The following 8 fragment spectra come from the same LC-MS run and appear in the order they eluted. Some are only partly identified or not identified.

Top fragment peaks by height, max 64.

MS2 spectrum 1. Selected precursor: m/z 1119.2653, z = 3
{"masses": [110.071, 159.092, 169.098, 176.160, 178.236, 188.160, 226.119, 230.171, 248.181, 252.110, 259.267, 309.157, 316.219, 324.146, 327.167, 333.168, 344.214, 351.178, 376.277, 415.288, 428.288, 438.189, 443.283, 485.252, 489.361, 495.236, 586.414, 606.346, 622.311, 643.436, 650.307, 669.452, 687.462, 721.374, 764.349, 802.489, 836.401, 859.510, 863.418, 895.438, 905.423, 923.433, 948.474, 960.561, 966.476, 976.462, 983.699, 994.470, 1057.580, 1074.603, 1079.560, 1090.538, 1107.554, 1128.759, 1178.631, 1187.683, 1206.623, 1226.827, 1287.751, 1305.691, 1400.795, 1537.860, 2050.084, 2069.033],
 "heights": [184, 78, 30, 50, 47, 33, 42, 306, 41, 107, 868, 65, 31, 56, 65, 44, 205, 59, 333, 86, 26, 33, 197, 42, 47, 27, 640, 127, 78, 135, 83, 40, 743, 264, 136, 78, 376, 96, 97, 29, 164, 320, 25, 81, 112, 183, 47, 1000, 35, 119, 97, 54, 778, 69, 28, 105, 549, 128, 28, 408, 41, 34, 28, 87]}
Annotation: 376.277 (y(1) +K[+229.1629]), 489.361 (y(2) +L), 586.414 (y(3) +P), 687.462 (y(4) +T), 802.489 (y(5) +N[+0.9840]), 859.510 (y(6) +G), 960.561 (y(7) +T), 1074.603 (y(8) +N), 1187.683 (y(9) +I), 1400.795 (y(11) +NV), 1537.860 (y(12) +H), 2050.084 (y(17)), 344.214 (b(1) +[+229.1629]-N), 443.283 (b(2) +V), 606.346 (b(3) +Y), 721.374 (b(4) +D), 836.401 (b(5) +D), 923.433 (b(6) +S), 994.470 (b(7) +A), 1107.554 (b(8) +I), 1206.623 (b(9) +V), 1305.691 (b(10) +V), 2069.033 (b(17)), 669.452 (y(4)-H2O), 1057.580 (y(8)-NH3), 905.423 (b(6)-H2O), 976.462 (b(7)-H2O), 316.219 (a(1)), 415.288 (a(2)), 895.438 (a(6)), 966.476 (a(7)), 1079.560 (a(8)), 1178.631 (a(9)), 169.098 (int PA), 226.119 (int PAG), 252.110 (int HN), 324.146 (int WH), 327.167 (int PAGT), 351.178 (int HNV), 438.189 (int WHN), 650.307 (int PAGTWH), 110.071 (imm(H)), 159.092 (imm(W)), 230.171 (cleaved tag)
Rank 1: [+229.1629]-NVYDDSAIVVPAGTWHNVINTGN[+0.9840]TPLK[+229.1629] with an M+1 precursor
Probability correct: 0.90
Lower-ranked matches: none in contention
Monoisotopic mass: 3353.7662 Da
Explained intensity: 81%
Observed mass: 3354.774 Da (M+1 peak)

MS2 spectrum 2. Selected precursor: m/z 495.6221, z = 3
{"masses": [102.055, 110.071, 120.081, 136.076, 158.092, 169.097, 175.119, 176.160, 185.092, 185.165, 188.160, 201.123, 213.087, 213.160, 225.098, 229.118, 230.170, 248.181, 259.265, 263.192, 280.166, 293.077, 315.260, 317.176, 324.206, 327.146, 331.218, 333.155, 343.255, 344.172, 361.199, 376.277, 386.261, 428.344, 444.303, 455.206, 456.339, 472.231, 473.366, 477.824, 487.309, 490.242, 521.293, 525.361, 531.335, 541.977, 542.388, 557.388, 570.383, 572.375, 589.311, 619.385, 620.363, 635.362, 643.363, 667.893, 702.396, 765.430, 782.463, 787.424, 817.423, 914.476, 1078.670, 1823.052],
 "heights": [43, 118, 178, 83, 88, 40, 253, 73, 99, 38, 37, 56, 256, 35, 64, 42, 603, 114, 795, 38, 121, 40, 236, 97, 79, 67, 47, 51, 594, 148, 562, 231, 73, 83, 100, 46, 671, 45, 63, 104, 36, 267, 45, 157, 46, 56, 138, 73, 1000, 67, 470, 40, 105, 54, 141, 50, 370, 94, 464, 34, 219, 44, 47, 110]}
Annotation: 175.119 (y(1) +R), 361.199 (y(2) +W), 490.242 (y(3) +E), 589.311 (y(4) +V), 702.396 (y(5) +I), 817.423 (y(6) +D), 914.476 (y(7) +P), 343.255 (b(1) +[+229.1629]-L), 456.339 (b(2) +L), 570.383 (b(3) +N), 782.463 (b(5) +PD), 158.092 (y(1)-NH3), 344.172 (y(2)-NH3), 472.231 (y(3)-H2O), 765.430 (b(5)-NH3), 315.260 (a(1)), 428.344 (a(2)), 542.388 (a(3)), 185.092 (int PD-CO), 185.165 (int IV-CO), 201.123 (int DI-CO), 213.087 (int PD), 213.160 (int IV), 229.118 (int DI), 102.055 (imm(E)), 230.170 (cleaved tag)
Rank 1: [+229.1629]-LLNPDIVEWR with an M+1 precursor
Probability correct: 0.99
Lower-ranked matches: none in contention
Monoisotopic mass: 1482.8398 Da
Explained intensity: 65%
Observed mass: 1483.844 Da (M+1 peak)

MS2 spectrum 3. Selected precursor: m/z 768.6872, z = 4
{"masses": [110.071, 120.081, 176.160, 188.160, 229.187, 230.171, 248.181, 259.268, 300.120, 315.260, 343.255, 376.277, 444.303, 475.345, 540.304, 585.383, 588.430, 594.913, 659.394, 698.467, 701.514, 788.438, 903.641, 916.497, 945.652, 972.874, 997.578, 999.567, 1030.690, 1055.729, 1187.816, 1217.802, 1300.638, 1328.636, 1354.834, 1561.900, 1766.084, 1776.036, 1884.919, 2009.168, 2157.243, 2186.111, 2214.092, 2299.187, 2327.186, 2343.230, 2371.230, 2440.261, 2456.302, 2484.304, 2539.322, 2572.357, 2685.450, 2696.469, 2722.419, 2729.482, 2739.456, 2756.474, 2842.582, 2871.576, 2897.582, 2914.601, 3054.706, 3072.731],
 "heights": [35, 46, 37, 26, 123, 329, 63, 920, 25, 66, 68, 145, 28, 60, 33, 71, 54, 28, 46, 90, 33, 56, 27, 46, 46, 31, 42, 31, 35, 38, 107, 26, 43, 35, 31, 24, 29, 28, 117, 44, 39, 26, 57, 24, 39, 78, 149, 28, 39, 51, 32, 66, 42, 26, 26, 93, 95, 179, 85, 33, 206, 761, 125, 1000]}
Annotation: 376.277 (y(1) +K[+229.1629]), 475.345 (y(2) +V), 588.430 (y(3) +I), 701.514 (y(4) +I), 1187.816 (y(6) +K[+229.1629]E), 2009.168 (y(13)), 2729.482 (y(19)), 343.255 (b(1) +[+229.1629]-I), 444.303 (b(2) +T), 659.394 (b(4) +TN), 788.438 (b(5) +E), 916.497 (b(6) +Q), 1328.636 (b(9) +FNE[+21.9819]), 1884.919 (b(14)), 2371.230 (b(16) +K[+229.1629]E), 2484.304 (b(17) +I), 2696.469 (b(19) +IV), 315.260 (a(1)), 1300.638 (a(9)), 2343.230 (a(16)), 2456.302 (a(17)), 120.081 (imm(F)), 230.171 (cleaved tag)
Rank 1: [+229.1629]-ITTNEQFNELIQSDK[+229.1629]EIIVK[+229.1629] + a sodium ion in place of a proton (+21.982 Da) (site open)
Probability correct: 0.90
Lower-ranked matches: none in contention
Observed mass: 3070.720 Da

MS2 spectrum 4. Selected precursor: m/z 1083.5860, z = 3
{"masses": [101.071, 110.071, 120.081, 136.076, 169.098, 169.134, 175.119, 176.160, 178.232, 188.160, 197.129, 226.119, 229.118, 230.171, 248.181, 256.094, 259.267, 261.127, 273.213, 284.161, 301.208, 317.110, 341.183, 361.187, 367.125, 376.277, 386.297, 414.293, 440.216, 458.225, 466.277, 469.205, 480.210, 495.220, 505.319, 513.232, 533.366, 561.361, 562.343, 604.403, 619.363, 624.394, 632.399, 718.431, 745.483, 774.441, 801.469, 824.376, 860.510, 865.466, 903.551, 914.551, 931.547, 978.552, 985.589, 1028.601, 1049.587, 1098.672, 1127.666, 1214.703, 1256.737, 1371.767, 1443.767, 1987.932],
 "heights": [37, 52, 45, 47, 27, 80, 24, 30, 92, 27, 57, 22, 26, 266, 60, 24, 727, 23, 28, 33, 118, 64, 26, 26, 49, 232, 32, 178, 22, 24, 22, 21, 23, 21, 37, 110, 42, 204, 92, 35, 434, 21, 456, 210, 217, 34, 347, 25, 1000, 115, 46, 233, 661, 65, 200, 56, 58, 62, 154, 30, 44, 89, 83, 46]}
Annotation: 376.277 (y(1) +K[+229.1629]), 505.319 (y(2) +E), 562.343 (y(3) +G), 619.363 (y(4) +G), 718.431 (y(5) +V), 865.466 (y(6) +M[+15.9949]), 978.552 (y(7) +I), 1049.587 (y(8) +A), 301.208 (b(1) +[+229.1629]-A), 414.293 (b(2) +L), 561.361 (b(3) +F), 632.399 (b(4) +A), 745.483 (b(5) +L), 860.510 (b(6) +D), 931.547 (b(7) +A), 1028.601 (b(8) +P), 1127.666 (b(9) +V), 1214.703 (b(10) +S), 1443.767 (b(13) +GGD), 801.469 (y(6)-CH4SO), 914.551 (y(7)-CH4SO), 985.589 (y(8)-CH4SO), 1098.672 (y(9)-CH4SO), 1256.737 (y(11)-CH4SO), 1371.767 (y(12)-CH4SO), 273.213 (a(1)), 386.297 (a(2)), 533.366 (a(3)), 604.403 (a(4)), 903.551 (a(7)), 169.098 (int AP), 169.134 (int PV-CO), 197.129 (int PV), 229.118 (int LD), 261.127 (int IM[+15.9949]), 284.161 (int PVS), 317.110 (int SGGD), 341.183 (int PVSG), 513.232 (int PVSGGD), 101.071 (imm(Q)), 120.081 (imm(F)), 230.171 (cleaved tag)
Rank 1: [+229.1629]-ALFALDAPVSGGDIGAQN[+0.9840]GTLAIM[+15.9949]VGGEK[+229.1629] with an M+1 precursor
Probability correct: 0.50
Lower-ranked matches: [+229.1629]-ALFALDAPVSGGDIGAQNGTLAIM[+15.9949]VGGEK[+229.1629] with an M+2 precursor (0.40)
Observed mass: 3247.736 Da (M+1 peak)

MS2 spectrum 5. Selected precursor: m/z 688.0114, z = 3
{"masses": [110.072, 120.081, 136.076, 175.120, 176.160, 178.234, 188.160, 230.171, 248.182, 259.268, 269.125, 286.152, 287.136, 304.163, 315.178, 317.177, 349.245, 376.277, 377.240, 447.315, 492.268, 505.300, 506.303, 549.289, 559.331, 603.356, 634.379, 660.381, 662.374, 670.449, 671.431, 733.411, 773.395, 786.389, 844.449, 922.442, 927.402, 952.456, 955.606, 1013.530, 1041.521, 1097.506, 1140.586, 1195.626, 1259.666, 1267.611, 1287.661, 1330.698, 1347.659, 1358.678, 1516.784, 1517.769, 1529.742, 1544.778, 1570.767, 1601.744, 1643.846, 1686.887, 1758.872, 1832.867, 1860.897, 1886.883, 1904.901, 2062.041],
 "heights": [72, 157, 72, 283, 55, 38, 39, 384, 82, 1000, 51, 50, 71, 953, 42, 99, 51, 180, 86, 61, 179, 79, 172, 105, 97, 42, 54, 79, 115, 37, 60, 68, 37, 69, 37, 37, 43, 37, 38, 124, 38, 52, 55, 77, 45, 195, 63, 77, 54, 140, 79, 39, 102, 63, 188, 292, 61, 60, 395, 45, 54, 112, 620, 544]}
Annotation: no assignments
Rank 1: unknown
Observed mass: 2061.012 Da

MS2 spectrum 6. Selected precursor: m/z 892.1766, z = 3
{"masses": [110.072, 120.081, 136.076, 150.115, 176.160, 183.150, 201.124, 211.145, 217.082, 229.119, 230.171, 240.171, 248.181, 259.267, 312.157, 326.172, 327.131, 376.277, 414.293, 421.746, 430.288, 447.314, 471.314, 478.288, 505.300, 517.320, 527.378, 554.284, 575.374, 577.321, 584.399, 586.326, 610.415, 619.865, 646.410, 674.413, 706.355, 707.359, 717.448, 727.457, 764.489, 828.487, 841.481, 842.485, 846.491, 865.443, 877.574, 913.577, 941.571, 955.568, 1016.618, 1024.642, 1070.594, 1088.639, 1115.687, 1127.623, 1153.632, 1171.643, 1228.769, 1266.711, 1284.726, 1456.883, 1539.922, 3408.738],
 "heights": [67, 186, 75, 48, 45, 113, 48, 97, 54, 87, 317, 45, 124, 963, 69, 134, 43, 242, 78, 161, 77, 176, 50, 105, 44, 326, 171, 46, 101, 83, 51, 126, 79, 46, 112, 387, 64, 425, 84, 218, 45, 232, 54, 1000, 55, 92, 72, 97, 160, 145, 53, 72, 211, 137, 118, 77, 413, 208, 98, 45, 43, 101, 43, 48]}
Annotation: 376.277 (y(1) +K[+229.1629]), 447.314 (y(2) +A), 575.374 (y(3) +Q), 646.410 (y(4) +A), 717.448 (y(5) +A), 846.491 (y(6) +E), 414.293 (b(2) +[+229.1629]-IA), 527.378 (b(3) +I), 674.413 (b(4) +M[+15.9949]), 828.487 (b(6) +PG), 941.571 (b(7) +I), 1088.639 (b(8) +F), 430.288 (y(2)-NH3), 610.415 (b(4)-CH4SO), 764.489 (b(6)-CH4SO), 877.574 (b(7)-CH4SO), 1024.642 (b(8)-CH4SO), 913.577 (a(7)), 120.081 (imm(F)), 230.171 (cleaved tag)
Rank 1: [+229.1629]-IAIM[+15.9949]PGIFPIIADTEEAAQAK[+229.1629] with an M+1 precursor
Probability correct: 0.99
Lower-ranked matches: none in contention
Monoisotopic mass: 2672.4865 Da
Explained intensity: 31%
Observed mass: 2673.508 Da (M+1 peak)

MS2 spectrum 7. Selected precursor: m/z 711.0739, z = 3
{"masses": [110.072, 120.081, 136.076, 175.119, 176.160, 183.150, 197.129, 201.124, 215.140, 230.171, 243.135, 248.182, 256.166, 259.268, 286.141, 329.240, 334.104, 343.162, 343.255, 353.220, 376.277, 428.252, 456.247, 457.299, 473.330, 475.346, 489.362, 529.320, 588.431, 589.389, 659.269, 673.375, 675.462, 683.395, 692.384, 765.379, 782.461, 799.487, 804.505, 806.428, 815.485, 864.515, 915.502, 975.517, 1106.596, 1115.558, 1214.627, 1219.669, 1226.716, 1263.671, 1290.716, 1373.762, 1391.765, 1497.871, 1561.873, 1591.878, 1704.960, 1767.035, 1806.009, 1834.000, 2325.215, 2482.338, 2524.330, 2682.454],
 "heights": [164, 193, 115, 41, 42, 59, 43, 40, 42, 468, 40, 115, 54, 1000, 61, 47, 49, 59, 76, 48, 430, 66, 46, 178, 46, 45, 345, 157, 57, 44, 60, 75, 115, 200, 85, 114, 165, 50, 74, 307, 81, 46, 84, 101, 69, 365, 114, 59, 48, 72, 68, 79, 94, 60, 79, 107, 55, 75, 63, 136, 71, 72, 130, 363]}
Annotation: 376.277 (y(1) +K[+229.1629]), 489.362 (y(2) +I), 588.431 (y(3) +V), 675.462 (y(4) +S), 804.505 (y(5) +E), 329.240 (b(1) +[+229.1629]-V), 457.299 (b(2) +Q), 683.395 (b(4) +PE), 782.461 (b(5) +V), 1115.558 (b(7) +W[+31.9898]D), 1214.627 (b(8) +V), 659.269 (int PEVW[+31.9898]D), 230.171 (cleaved tag)
Rank 1: [+229.1629]-VQPEVW[+31.9898]DVLESVIK[+229.1629]
Probability correct: 0.90
Lower-ranked matches: none in contention
Monoisotopic mass: 2130.1978 Da
Explained intensity: 33%
Observed mass: 2130.200 Da

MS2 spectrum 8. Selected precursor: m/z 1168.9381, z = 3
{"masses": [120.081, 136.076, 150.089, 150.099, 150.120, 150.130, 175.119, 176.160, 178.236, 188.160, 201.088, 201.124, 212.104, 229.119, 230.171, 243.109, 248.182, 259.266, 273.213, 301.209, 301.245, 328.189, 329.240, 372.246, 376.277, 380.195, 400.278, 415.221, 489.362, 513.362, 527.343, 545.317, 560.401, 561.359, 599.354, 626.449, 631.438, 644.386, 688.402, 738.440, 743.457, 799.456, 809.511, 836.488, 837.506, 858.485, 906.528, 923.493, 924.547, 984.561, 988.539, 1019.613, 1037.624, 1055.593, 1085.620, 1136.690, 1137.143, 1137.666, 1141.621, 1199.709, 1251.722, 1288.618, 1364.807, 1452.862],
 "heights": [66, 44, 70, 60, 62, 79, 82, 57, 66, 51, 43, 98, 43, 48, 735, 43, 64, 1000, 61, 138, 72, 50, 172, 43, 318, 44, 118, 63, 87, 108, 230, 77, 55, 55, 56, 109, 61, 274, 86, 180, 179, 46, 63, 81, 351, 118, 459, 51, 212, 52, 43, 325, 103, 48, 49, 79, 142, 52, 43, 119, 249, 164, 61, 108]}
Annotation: 376.277 (y(1) +K[+229.1629]), 561.359 (y(3) +GQ), 836.488 (y(6) +GFA), 1141.621 (y(9) +SAF), 545.317 (b(3) +[+229.1629]-DTV), 644.386 (b(4) +V), 743.457 (b(5) +V), 858.485 (b(6) +D), 1288.618 (b(10)), 120.081 (imm(F)), 230.171 (cleaved tag)
Rank 1: [+229.1629]-DTVVVDEDADIELAAQSIFTSAFGFAGQK[+229.1629] with an M+2 precursor
Probability correct: 0.85
Lower-ranked matches: none in contention
Monoisotopic mass: 3501.7921 Da
Explained intensity: 25%
Observed mass: 3503.792 Da (M+2 peak)

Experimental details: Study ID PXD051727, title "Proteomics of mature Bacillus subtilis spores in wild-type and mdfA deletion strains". Organism: Bacillus subtilis PY79. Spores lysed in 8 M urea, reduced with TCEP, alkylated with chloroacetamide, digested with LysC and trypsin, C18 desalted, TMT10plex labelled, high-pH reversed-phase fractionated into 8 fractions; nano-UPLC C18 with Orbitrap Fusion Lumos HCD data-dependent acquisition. The sample: strain: PY79; material: mature spores; extract: high pH reversed-phase peptide fraction; fraction: 5. Protease used: trypsin.